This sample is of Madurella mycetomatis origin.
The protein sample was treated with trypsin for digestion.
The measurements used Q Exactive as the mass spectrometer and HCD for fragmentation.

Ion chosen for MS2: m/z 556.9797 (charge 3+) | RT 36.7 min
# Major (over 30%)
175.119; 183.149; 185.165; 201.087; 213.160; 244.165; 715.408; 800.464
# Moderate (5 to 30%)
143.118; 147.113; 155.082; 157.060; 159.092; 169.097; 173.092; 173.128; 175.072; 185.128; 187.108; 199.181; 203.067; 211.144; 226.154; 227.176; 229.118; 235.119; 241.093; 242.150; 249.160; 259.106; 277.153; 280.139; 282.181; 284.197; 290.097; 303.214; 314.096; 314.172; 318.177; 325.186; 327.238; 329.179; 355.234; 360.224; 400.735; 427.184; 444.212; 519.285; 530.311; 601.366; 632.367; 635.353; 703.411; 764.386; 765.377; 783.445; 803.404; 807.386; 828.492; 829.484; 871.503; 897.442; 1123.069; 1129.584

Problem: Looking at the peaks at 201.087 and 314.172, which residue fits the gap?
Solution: The step is 113.085; leucine or isoleucine (L/I) has residue mass 113.084 and matches it.

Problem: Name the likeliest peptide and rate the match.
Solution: AELLLGNSAPAISEKR
Match confidence: very strong
Next best: none in contention

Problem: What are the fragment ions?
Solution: 173.092 = a2, 175.119 = y1, 201.087 = b2, 241.093 = internal-GNS-H2O, 259.106 = internal-GNS, 282.181 = internal-PAI, 284.197 = internal-LLG, 303.214 = y2, 314.172 = b3, 400.735 = y7^2, 519.285 = y4, 632.367 = y5, 703.411 = y6, 783.445 = y7-NH3, 800.464 = y7, 871.503 = y8, 1129.584 = y11

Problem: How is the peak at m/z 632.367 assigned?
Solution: That's y5 at m/z 632.367, in other words the last 5 residues (ISEKR), charge 1+.

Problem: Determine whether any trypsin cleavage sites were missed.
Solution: missed=1; after K15.